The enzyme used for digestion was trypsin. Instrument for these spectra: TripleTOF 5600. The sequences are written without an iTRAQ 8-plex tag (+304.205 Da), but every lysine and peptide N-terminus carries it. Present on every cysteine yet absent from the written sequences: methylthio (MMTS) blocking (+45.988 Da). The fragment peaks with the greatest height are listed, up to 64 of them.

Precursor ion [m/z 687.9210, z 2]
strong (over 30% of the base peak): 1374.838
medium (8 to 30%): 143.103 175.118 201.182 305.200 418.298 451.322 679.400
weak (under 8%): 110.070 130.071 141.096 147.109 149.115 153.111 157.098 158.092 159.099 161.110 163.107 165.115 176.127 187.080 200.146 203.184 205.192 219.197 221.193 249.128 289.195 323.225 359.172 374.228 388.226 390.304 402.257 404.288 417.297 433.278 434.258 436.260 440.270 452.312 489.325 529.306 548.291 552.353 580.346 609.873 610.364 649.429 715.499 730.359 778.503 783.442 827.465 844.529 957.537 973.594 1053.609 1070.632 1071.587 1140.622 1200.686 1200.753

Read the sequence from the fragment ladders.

The precursor ion (m/z 687.9210, charge 2+) has a neutral mass of 1373.827 Da.

y ladder, read from the C-terminal end, beginning with water plus a proton (19.018):
y1 175.118: +156.100 = R
y3 402.257: +227.139 = a gap consistent with A + R, or L/I + N, or Q + V
y(n) 957.537: +555.280 = unidentified residues
From the last y ion to the whole peptide (MH+): 417.30 = L/I with the terminal +304.21

Take a proton (1.007) as the start and read the b series from the N-terminus:
b1 418.298: +417.291 = L/I with the terminal +304.21
b2 489.325: +71.027 = A
b4 715.499: +226.174 = tentatively L/I + L/I
b5 844.529: +129.030 = E

Between the cleavages of b 844.529 and y 402.257, by the precursor mass: 129.06 = E

Partial sequence: LA[226.174 Da]EE[227.139 Da]R. I and L are not distinguished.

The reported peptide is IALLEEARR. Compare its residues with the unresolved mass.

- LL: calculated 226.168, observed 226.174
- AR: calculated 227.138, observed 227.139
The whole peptide comes to 1373.830 Da, against 1373.827 measured.

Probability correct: 0.99
Peak labels: 158.092 [y1-NH3], 175.118 [y1], 390.304 [a1], 402.257 [y3], 418.298 [b1], 489.325 [b2], 679.400 [precursor-NH3²⁺], 715.499 [b4], 844.529 [b5], 957.537 [y8], 973.594 [b6], 1374.838 [precursor]